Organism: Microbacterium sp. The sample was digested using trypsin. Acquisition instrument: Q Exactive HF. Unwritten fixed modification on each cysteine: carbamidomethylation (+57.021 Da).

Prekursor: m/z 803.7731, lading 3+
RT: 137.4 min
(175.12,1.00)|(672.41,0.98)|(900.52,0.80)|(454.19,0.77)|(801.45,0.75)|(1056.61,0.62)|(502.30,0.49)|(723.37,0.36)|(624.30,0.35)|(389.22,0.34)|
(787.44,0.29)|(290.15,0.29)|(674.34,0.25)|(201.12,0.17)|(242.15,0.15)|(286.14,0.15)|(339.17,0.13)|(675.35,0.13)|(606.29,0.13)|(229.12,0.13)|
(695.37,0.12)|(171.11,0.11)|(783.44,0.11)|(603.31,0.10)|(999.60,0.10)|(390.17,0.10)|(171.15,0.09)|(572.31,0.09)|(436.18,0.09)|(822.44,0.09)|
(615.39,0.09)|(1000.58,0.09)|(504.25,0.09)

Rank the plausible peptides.
AIGFDLGIPGPSDLGVVEGLLVDR - high or AIGFDLGIPGPSDLGVVEGLIVDR - very low
These differ only by I and L, which have the same mass.

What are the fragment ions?
171.11 -> int(IG) | 175.12 -> y1 | 201.12 -> int(DL-CO) | 229.12 -> int(DL) | 242.15 -> b3 | 286.14 -> int(DLG) | 290.15 -> y2 | 339.17 -> int(PGPS) | 389.22 -> b4 | 454.19 -> int(PGPSD) | 502.30 -> y4 | 504.25 -> b5 | 615.39 -> y5 | 672.41 -> y6 | 674.34 -> b7 | 783.44 -> y7-H2O | 787.44 -> b8 | 801.45 -> y7 | 900.52 -> y8 | 999.60 -> y9 | 1056.61 -> y10

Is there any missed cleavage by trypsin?
Zero.

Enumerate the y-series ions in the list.
y1, y2, y4, y5, y6, y7, y8, y9 and y10.